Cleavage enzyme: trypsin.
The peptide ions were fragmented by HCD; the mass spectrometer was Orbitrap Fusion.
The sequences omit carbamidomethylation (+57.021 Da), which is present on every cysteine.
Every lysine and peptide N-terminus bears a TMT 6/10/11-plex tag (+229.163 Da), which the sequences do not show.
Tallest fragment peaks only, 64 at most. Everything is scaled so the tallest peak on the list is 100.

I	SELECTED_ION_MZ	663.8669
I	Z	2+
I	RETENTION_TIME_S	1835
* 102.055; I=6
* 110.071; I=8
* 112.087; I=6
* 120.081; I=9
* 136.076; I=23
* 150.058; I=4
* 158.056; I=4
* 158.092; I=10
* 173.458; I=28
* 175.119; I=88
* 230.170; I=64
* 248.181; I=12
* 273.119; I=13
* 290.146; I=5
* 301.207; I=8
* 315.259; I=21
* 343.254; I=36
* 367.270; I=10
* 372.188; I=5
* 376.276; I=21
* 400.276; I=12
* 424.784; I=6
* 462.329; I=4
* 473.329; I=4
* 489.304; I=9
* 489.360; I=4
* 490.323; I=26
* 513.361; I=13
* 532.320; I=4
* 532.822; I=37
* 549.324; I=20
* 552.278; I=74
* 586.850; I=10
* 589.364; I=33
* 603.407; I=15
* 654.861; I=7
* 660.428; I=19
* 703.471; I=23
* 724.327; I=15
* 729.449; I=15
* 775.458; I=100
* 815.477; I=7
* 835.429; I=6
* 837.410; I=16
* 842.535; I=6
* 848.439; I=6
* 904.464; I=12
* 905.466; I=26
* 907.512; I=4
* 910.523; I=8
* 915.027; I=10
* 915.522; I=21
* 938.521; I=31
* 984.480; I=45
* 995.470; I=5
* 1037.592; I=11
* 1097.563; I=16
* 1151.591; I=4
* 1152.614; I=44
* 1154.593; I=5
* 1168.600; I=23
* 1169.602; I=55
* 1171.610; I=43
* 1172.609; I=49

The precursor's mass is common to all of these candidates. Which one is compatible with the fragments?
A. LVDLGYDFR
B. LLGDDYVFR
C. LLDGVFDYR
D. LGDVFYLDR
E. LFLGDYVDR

Answer: E
The counts of b and y ions that match are 4 for A, 5 for B, 4 for C, 7 for D and 14 for E.

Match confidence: confident
Peak annotations: 775.458: b5, 175.119: y1, 552.278: y4, 230.170: intact tag, 984.480: y8, 1152.614: b8, 343.254: b1, 938.521: b6, 490.323: b2, 136.076: imm. Y, 315.259: a1, 660.428: b4, 837.410: y7, 603.407: b3, 724.327: y6, 273.119: y2-NH3, 1037.592: b7, 158.092: y1-NH3, 120.081: imm. F, 910.523: a6, 654.861: p-H2O++, 112.087: imm. R-NH3, 372.188: y3-NH3, 290.146: y2, 462.329: a2